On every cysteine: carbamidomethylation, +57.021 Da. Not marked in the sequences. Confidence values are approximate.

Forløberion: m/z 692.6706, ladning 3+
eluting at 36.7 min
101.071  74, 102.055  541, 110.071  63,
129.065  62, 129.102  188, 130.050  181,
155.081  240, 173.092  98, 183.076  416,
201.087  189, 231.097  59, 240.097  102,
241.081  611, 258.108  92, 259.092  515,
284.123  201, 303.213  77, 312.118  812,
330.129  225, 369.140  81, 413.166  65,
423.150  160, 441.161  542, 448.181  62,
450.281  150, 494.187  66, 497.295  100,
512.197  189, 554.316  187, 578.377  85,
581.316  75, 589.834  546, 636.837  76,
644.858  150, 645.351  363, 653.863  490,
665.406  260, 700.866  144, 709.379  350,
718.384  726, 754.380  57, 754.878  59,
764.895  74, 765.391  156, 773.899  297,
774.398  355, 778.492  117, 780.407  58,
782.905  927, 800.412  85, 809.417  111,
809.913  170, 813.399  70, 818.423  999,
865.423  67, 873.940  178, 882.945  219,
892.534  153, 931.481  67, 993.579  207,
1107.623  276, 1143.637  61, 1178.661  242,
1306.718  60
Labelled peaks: y2 +RK (303.213), y3 +F (450.281), y4 +K (578.377), y5 +S (665.406), y6 +L (778.492), y7 +N (892.534), y8 +T (993.579), y8++ (497.295), y9 +N (1107.623), y9++ (554.316), y10 +A (1178.661), y10++ (589.834), y11 +Q (1306.718), y11++ (653.863), y12++ +E (718.384), y13++ +E (782.905), y14++ +A (818.423), y15++ +E (882.945), b2 +[-17.0265]-QA (183.076), b3 +E (312.118), b4 +E (441.161), b5 +A (512.197), y1-H2O (129.102), y10-NH3++ (581.316), y11-H2O++ (644.858), y11-NH3++ (645.351), y12-H2O++ (709.379), y13-H2O++ (773.899), y13-NH3++ (774.398), y14-H2O++ (809.417), y14-NH3++ (809.913), y15-H2O++ (873.940), b4-H2O (423.150), b5-H2O (494.187), a2 (155.081), a3 (284.123), a4 (413.166), internal AE-CO (173.092), internal AE (201.087), internal EE-CO (231.097), internal EQ-H2O (240.097), internal EE-H2O (241.081), internal EQ (258.108), internal EE (259.092), internal AEE (330.129), imm. Q (101.071), imm. E (102.055)
Assignment: [-17.0265]-QAEEAEEQANTNLSKFRK [0.99]
Formula: C87H138N26O33 | Cleavages seen: 15 of 17 | Residues whose order the peaks leave open: Q1-A2, R17-K18

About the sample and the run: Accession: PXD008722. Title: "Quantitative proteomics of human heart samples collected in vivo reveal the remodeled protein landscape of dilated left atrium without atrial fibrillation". The sample comes from Homo sapiens. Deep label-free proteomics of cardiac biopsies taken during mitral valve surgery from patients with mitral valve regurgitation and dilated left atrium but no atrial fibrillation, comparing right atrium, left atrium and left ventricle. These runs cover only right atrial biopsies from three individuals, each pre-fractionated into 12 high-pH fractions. Sample conditions: material: right atrium biopsy; clinical group: mitral valve regurgitation; fraction: 2. Digestion of the proteins employed trypsin. MS instrument: Q Exactive | fragmentation: HCD.